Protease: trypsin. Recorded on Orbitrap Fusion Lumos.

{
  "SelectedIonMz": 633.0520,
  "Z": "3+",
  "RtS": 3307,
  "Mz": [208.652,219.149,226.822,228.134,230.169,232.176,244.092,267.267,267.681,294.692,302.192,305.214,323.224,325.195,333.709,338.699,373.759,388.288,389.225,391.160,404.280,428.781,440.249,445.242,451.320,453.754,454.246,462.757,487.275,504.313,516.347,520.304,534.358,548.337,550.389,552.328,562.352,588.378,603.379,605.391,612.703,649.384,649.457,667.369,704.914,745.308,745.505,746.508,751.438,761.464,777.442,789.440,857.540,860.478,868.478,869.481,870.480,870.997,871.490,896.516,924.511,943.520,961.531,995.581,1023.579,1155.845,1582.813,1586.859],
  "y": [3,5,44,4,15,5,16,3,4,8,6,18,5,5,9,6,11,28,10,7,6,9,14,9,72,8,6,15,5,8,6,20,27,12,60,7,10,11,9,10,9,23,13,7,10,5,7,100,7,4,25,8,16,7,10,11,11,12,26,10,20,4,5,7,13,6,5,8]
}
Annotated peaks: 228.134 is internal-VQ; 244.092 is internal-DQ; 267.681 is b2++; 305.214 is tag ion; 325.195 is b3++; 373.759 is y4++; 389.225 is b4++; 391.160 is internal-DQF; 451.320 is y1+; 453.754 is b5-H2O++; 454.246 is b5-NH3++; 462.757 is b5++; 516.347 is b2-H2O+; 534.358 is b2+; 548.337 is internal-K(tmtpro)D; 550.389 is y2+; 649.384 is b3+; 649.457 is y3+; 746.508 is y4+; 777.442 is b4+; 857.540 is y5-NH3+; 896.516 is a5+; 924.511 is b5+; 995.581 is a6+; 1023.579 is b6+
Best hit: TK(tmtpro)DQFVQPVVK(tmtpro)
Posterior probability: 99%
Calculated monoisotopic mass: 1896.1330 Da
Precursor error: +0.6 ppm
Backbone bonds with an ion: 9 of 10
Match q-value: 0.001
Order not shown by the fragments: T1-K2